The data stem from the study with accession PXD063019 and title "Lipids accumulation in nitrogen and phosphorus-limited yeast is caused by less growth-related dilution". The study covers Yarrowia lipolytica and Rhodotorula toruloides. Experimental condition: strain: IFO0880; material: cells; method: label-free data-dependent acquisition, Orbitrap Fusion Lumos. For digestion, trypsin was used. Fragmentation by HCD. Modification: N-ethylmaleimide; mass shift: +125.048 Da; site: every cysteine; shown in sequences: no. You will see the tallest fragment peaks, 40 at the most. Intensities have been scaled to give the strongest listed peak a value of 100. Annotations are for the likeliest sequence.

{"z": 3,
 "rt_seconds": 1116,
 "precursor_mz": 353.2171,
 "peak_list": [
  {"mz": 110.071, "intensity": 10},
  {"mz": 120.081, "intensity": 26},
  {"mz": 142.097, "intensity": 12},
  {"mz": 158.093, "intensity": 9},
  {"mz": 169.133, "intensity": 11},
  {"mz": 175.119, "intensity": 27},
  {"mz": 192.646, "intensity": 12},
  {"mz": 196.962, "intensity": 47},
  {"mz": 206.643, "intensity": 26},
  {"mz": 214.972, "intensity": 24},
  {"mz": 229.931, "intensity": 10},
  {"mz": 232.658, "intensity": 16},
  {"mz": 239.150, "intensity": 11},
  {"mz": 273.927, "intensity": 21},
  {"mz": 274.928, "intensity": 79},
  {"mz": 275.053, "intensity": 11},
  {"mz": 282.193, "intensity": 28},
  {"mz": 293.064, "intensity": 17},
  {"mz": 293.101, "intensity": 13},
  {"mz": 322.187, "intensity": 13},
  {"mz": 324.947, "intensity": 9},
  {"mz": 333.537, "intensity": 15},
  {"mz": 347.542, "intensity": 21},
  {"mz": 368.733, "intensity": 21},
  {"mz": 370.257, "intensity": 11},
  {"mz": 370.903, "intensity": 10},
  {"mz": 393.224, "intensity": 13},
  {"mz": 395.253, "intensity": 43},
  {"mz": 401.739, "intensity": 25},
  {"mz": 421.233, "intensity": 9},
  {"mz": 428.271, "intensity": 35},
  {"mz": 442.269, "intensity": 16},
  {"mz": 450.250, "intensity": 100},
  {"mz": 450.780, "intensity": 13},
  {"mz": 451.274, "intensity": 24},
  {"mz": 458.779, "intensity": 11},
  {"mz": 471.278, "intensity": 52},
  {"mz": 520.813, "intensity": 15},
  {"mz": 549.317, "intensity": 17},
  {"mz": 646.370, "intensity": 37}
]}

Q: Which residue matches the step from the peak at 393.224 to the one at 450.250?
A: The residue matching the gap of 57.026 is glycine (G), residue mass 57.021.

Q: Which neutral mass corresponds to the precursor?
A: M = (m/z − 1.00728) × 3 = 1056.629 Da.

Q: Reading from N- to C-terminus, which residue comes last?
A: Arginine, written R.

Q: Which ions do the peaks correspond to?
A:
b(2)-NH3++ 120.081
y(1)-NH3+ 158.093
y(1)+ 175.119
b(3)++ 206.643
b(2)-NH3+ 239.150
y(2)+ 322.187
prec-NH3+++ 347.542
b(7)++ 368.733
y(3)+ 393.224
b(3)-NH3+ 395.253
y(7)++ 401.739
b(8)++ 442.269
y(4)+ 450.250
y(8)-NH3++ 471.278
y(5)+ 549.317
y(6)+ 646.370

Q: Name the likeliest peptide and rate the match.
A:
1. VRRPVGAFR	99%

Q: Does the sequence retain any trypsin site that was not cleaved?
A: 1 left uncut: after R2.

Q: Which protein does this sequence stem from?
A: RHTO0S29e00804g1_1 (RHTO0S_29e00804g, A0A061BI65, Rhodotorula toruloides), residues 165 to 173 (not unique: other genes encoding it, 2).

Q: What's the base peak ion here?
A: m/z 450.250 represents y(4)+, namely the last 4 residues (GAFR), charge 1+.